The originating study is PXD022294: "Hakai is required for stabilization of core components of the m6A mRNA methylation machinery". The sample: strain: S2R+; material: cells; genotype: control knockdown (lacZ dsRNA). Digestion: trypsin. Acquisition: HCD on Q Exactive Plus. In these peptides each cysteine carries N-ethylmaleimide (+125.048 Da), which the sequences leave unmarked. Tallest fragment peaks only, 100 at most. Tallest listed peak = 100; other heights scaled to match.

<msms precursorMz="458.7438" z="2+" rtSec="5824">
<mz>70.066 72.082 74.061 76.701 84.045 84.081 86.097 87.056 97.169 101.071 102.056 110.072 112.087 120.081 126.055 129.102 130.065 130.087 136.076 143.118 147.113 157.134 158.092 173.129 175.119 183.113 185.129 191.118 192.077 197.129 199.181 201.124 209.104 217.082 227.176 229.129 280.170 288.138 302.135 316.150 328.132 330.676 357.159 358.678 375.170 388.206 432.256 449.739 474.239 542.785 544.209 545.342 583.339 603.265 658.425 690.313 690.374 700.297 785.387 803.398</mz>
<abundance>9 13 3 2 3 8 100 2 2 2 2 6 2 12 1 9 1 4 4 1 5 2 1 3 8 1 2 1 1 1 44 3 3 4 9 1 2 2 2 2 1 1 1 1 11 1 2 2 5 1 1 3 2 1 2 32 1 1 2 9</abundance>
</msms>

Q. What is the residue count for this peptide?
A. Its length is 7 residues.

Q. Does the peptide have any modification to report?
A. None.

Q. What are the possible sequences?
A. LLSEVCK
ID confidence: 95%

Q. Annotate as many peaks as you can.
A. {"147.113": "y1 +K", "375.170": "y2 +C", "474.239": "y3 +V", "690.313": "y5 +SE", "803.398": "y6 +L", "227.176": "b2 +LL", "129.102": "y1-H2O", "130.087": "y1-NH3", "357.159": "y2-H2O", "785.387": "y6-H2O", "199.181": "a2", "449.739": "precursor-H2O 2+", "173.129": "internal LS-CO", "183.113": "internal LS-H2O", "201.124": "internal LS", "217.082": "internal SE", "316.150": "internal SEV", "328.132": "internal VC", "544.209": "internal SEVC", "72.082": "imm. V", "84.045": "imm. E-H2O", "84.081": "imm. K-NH3", "86.097": "imm. L/I", "102.056": "imm. E"}

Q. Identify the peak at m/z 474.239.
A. For m/z 474.239, the assignment is y3: the last 3 residues (VCK), charge 1+.

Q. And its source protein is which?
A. Anillin (scra, Q9V4P1), residues 857 to 863; the same sequence is also encoded elsewhere (other genes: 2).